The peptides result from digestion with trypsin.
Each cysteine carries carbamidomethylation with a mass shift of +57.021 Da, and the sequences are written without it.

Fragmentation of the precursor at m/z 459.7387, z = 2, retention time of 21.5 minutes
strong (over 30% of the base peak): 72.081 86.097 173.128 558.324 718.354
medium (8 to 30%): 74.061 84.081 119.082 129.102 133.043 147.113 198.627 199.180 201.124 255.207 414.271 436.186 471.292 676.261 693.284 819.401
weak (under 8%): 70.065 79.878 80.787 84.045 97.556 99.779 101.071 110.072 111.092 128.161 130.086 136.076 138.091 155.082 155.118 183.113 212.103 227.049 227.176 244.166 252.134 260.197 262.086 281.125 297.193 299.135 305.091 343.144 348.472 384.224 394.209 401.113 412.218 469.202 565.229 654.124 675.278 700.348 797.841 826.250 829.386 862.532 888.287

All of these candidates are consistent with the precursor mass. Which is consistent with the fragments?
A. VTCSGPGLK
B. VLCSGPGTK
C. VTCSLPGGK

Result: A, VTCSGPGLK. b and y ion matches: 8 for A, 2 for B and 6 for C.

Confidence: very strong, 99%
Peaks accounted for:
- 70.065: imm. P
- 72.081: imm. V
- 74.061: imm. T
- 84.081: imm. K-17
- 86.097: imm. L/I
- 129.102: y1-18
- 130.086: y1-17
- 133.043: imm. C(cam)
- 147.113: y1
- 155.082: GP internal
- 173.128: a2
- 183.113: b2-18
- 201.124: b2
- 212.103: GPG internal
- 260.197: y2
- 262.086: TC internal
- 299.135: SGPG internal
- 305.091: CSG internal
- 343.144: b3-18
- 414.271: y4
- 471.292: y5
- 558.324: y6
- 700.348: y7-18
- 718.354: y7
- 819.401: y8